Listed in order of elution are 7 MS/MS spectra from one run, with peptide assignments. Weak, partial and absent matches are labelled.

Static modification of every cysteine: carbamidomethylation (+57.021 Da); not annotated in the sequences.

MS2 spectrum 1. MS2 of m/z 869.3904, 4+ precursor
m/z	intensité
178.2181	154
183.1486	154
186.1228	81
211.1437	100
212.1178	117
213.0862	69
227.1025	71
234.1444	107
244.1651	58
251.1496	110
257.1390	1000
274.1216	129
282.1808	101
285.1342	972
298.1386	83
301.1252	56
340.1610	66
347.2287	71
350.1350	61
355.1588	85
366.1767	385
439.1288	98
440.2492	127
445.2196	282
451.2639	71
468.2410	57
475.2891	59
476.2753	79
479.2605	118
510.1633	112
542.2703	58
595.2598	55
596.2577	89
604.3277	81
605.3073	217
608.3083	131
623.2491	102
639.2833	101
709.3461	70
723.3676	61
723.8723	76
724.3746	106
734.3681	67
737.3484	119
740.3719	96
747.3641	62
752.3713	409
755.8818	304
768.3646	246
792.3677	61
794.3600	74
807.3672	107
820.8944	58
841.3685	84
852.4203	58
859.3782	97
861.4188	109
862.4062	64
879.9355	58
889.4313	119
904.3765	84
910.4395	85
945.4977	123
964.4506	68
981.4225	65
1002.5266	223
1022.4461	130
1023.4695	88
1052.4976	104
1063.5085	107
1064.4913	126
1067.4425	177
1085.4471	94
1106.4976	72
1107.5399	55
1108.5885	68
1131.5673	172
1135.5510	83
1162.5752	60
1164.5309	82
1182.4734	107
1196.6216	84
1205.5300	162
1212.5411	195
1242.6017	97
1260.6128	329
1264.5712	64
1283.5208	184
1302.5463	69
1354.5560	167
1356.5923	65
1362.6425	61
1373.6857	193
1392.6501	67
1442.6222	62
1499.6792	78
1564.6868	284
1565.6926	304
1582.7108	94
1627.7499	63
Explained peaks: 476.2753 is y4 | 807.3672 is y7 | 904.3765 is y8 | 1067.4425 is y9 | 1182.4734 is y10 | 1283.5208 is y11 | 1354.5560 is y12 | 1564.6868 is y14 | 285.1342 is b2 | 639.2833 is b6 | 752.3713 is b7 | 889.4313 is b8 | 445.2196 is b8^2 | 1052.4976 is b9 | 1264.5712 is b11 | 734.3681 is b7-H2O | 257.1390 is a2 | 724.3746 is a7 | 282.1808 is int(PLA) | 298.1386 is int(PEA) | 355.1588 is int(PEAG) | 468.2410 is int(PEAGI) | 605.3073 is int(PEAGIH) | 1565.6926 is y14 13C
Candidate: HFPEAGIHYPDSTTGDGKPLATDYN(-nh3)GNCSLEK (0.35); or none of these (0.65)

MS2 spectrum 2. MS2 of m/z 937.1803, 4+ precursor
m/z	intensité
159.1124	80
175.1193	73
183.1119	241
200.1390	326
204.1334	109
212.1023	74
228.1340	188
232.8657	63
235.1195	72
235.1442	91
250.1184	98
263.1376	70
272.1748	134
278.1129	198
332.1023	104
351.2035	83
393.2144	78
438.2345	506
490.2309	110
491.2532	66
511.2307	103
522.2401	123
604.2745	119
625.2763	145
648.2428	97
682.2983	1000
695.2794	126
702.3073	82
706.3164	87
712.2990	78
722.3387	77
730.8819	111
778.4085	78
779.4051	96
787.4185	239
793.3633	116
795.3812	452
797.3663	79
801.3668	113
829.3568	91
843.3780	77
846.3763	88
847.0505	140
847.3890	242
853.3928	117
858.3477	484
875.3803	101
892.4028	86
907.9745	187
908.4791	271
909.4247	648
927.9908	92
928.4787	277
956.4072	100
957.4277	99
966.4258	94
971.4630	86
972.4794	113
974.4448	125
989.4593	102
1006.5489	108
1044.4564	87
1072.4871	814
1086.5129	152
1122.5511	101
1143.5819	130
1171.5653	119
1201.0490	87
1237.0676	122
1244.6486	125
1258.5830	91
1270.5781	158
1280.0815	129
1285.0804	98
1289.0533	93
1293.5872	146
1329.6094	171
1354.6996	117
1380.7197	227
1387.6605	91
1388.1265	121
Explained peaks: 204.1334 is y2 | 351.2035 is y3 | 511.2307 is y4 | 625.2763 is y5 | 682.2983 is y6 | 795.3812 is y7 | 909.4247 is y8 | 1072.4871 is y9 | 1171.5653 is y10 | 1329.6094 is y12 | 1086.5129 is y19^2 | 1293.5872 is y24^2 | 228.1340 is b2 | 438.2345 is b4 | 712.2990 is b6 | 875.3803 is b7 | 974.4448 is b8 | 892.4028 is y8-NH3 | 1285.0804 is y24-NH3^2 | 695.2794 is b6-NH3 | 858.3477 is b7-NH3 | 957.4277 is b8-NH3 | 1044.4564 is b9-NH3 | 847.3890 is b16-H2O^2 | 200.1390 is a2 | 235.1195 is int(HP) | 235.1442 is int(YV-CO) | 250.1184 is int(NY-CO) | 263.1376 is int(YV) | 278.1129 is int(NY) | 332.1023 is int(GNC) | 706.3164 is int(PHIEND)
Candidate: QVD(-h2o)LCNYVSVNGATAHPHIENDGTVYNIGNCFGK (0.85); or none of these (0.15)
Elemental formula: C161H241N47O53S2 | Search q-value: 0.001

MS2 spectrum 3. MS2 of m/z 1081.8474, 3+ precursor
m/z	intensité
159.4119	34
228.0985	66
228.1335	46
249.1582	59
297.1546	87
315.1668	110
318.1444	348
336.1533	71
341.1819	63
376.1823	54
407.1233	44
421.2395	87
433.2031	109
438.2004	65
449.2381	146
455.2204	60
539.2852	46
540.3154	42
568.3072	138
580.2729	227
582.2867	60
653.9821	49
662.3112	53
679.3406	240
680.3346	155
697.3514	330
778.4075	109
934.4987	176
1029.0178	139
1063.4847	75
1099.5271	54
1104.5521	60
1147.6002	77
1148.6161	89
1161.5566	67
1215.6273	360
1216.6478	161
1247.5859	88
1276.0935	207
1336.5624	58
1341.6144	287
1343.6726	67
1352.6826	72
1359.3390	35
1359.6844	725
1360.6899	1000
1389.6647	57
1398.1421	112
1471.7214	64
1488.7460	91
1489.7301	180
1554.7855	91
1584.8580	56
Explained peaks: 1215.6273 is y11 | 1352.6826 is y12 | 1554.7855 is y14 | 1161.5566 is y21^2 | 1247.5859 is y23^2 | 1276.0935 is y24^2 | 1341.6144 is y25^2 | 1398.1421 is y26^2 | 336.1533 is b3 | 449.2381 is b4 | 1063.4847 is b20^2 | 318.1444 is b3-H2O
Candidate: ATYLIMGGDD(-h2o)GDHFTITTHPESNQGILTTR (0.15); or ATYLIMGGDDGD(-h2o)HFTITTHPESNQGILTTR (0.15); or ATYLIMGGDDGDHFT(-h2o)ITTHPESNQGILTTR (0.05); or none of these (0.65)
The site of the modification is ambiguous.

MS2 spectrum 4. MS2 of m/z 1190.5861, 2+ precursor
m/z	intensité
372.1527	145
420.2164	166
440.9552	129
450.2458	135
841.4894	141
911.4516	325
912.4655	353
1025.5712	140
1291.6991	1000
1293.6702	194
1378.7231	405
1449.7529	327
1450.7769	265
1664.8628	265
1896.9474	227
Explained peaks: 420.2164 is y4 | 911.4516 is y9 | 1291.6991 is y13 | 1378.7231 is y14 | 1449.7529 is y15 | 1664.8628 is y17 | 372.1527 is b4
Candidate: AGDQLGSSSQASPGLLSFSVASASR (0.90)
Elemental formula: C99H162N30O38 | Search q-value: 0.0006

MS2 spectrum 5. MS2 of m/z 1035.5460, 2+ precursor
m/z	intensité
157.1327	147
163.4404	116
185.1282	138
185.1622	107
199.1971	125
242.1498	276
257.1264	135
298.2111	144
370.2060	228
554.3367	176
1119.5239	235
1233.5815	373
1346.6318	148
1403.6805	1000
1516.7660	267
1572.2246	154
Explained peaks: 1119.5239 is y10 | 1233.5815 is y11 | 1403.6805 is y13 | 1516.7660 is y14 | 185.1282 is b2 | 298.2111 is b3 | 554.3367 is b5 | 157.1327 is a2 | 242.1498 is int(LQ) | 257.1264 is int(QQ) | 370.2060 is int(LQQ)
Candidate: AILQQLGLNSTCD(-h2o)DSILVK (0.15); or AILQQLGLNSTCDD(-h2o)SILVK (0.15); or AILQQLGLNST(-h2o)CDDSILVK (0.05); or none of these (0.65)
The site of the modification is ambiguous.

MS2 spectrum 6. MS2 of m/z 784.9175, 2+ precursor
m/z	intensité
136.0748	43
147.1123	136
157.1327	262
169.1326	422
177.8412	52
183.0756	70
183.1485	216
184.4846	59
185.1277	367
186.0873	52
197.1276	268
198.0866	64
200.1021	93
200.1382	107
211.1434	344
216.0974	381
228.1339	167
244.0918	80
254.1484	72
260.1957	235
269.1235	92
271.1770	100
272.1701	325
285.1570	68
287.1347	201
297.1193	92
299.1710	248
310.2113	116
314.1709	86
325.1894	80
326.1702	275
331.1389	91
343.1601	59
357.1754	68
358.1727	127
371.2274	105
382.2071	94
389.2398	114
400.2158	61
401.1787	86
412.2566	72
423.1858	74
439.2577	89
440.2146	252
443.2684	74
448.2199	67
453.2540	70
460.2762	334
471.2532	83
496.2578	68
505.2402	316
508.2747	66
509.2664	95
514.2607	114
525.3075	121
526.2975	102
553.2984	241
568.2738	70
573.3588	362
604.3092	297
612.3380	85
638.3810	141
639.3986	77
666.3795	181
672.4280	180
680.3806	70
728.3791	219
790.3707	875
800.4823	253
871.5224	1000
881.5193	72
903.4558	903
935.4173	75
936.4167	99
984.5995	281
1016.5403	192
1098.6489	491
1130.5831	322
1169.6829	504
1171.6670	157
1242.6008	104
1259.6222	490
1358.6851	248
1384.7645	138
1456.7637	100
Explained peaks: 147.1123 is y1 | 448.2199 is y4 | 505.2402 is y5 | 604.3092 is y6 | 790.3707 is y8 | 903.4558 is y9 | 1016.5403 is y10 | 1130.5831 is y11 | 1259.6222 is y12 | 1358.6851 is y13 | 728.3791 is y14^2 | 211.1434 is b2 | 310.2113 is b3 | 439.2577 is b4 | 553.2984 is b5 | 666.3795 is b6 | 358.1727 is y7-H2O^2 | 1242.6008 is y12-NH3 | 183.1485 is a2 | 326.1702 is int(PVE) | 343.1601 is int(VEN) | 357.1754 is int(ENI) | 440.2146 is int(PVEN)
Candidate: IPVENILGEVGD(-h2o)GFK (0.85); or none of these (0.15)
Elemental formula: C72H113N17O22 | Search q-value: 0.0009

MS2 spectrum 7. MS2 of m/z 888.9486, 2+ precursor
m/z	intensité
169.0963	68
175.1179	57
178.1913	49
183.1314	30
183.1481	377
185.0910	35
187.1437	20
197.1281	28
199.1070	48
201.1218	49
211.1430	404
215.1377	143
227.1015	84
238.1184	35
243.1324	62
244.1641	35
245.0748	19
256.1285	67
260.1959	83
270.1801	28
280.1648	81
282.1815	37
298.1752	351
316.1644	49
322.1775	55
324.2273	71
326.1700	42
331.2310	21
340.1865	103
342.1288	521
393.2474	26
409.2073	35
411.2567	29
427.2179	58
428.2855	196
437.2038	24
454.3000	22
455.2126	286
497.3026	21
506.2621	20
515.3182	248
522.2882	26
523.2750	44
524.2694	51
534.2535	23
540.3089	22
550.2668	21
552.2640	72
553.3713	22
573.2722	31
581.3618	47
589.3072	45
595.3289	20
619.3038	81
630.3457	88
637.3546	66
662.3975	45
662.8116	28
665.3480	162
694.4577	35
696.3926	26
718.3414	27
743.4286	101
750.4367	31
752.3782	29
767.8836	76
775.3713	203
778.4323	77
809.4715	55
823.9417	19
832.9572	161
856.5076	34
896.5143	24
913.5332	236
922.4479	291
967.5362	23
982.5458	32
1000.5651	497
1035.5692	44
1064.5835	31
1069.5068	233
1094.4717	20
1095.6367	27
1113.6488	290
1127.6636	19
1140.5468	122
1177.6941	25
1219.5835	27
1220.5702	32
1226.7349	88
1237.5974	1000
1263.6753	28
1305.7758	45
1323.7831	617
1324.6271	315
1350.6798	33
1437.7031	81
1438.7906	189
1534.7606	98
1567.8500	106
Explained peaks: 175.1179 is y1 | 589.3072 is y5 | 718.3414 is y6 | 775.3713 is y7 | 922.4479 is y8 | 1069.5068 is y9 | 1140.5468 is y10 | 1237.5974 is y11 | 619.3038 is y11^2 | 1324.6271 is y12 | 662.8116 is y12^2 | 1437.7031 is y13 | 1534.7606 is y14 | 767.8836 is y14^2 | 243.1324 is b2 | 340.1865 is b3 | 540.3089 is b5 | 637.3546 is b6 | 1219.5835 is y11-H2O | 1220.5702 is y11-NH3 | 322.1775 is b3-H2O | 522.2882 is b5-H2O | 215.1377 is a2 | 238.1184 is int(SPA-H2O) | 256.1285 is int(SPA) | 280.1648 is int(PLS-H2O) | 298.1752 is int(PLS) | 316.1644 is int(PAF) | 324.2273 is int(LPL) | 411.2567 is int(LPLS)
Candidate: ELPLSPAFFGED(-h2o)GIFR (0.85); or none of these (0.15)
Elemental formula: C85H121N19O23 | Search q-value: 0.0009

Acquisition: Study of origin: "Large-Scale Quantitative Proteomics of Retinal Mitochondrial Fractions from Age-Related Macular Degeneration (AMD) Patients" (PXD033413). The sample derives from Homo sapiens. Sample conditions: material: retinal pigment epithelium, organelle-enriched fraction; clinical group: early AMD (Minnesota Grading System stage 2). The proteins were cleaved with trypsin. Instrument used: Orbitrap Fusion Lumos.